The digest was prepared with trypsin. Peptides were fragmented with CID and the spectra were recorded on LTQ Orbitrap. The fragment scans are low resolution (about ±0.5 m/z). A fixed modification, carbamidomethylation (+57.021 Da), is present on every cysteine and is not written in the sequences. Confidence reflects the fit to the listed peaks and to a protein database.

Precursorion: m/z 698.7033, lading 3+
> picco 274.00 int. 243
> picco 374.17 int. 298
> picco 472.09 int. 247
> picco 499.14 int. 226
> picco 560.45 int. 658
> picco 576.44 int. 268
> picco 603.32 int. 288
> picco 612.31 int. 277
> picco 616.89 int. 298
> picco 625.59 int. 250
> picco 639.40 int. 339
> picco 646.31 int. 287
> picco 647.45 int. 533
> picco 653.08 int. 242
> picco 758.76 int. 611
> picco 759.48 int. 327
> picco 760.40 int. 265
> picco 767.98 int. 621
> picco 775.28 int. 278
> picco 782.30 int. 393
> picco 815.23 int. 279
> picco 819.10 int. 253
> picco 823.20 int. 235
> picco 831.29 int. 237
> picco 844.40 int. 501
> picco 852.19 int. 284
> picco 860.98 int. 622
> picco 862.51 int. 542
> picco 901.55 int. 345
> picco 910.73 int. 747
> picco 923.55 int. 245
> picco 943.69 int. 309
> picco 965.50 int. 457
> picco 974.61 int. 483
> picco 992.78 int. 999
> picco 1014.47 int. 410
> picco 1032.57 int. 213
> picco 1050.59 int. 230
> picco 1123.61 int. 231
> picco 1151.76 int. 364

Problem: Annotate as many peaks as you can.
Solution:
374.17	y3 +VQK
560.45	y4 +W
647.45	y5 +S
775.28	y6 +Q
862.51	y7 +S
1050.59	y9 +ST
1151.76	y10 +T
576.44	y10^2
603.32	b5
844.40	b8 +IGA
943.69	b9 +V
472.09	b9^2
767.98	b15^2
860.98	b16^2 +W
910.73	b17^2 +V
974.61	b18^2 +Q
1032.57	y9-H2O
852.19	b16-H2O^2
901.55	b17-H2O^2
616.89	b12^2 or y11-H2O^2

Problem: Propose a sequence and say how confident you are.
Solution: KPTEFIGAVTSTSQSWVQK
Confidence: 0.99
Other candidates: nothing close

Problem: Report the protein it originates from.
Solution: Protein 4.1 (EPB41L3, E1B7S3), residues 810 to 828.

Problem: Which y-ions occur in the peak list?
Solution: y3, y4, y5, y6, y7, y9 and y10.

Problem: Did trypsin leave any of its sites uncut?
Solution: Missed sites: 0.

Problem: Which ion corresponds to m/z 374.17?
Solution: m/z 374.17 is identified as y3, representing the last 3 residues (VQK), charge 1+.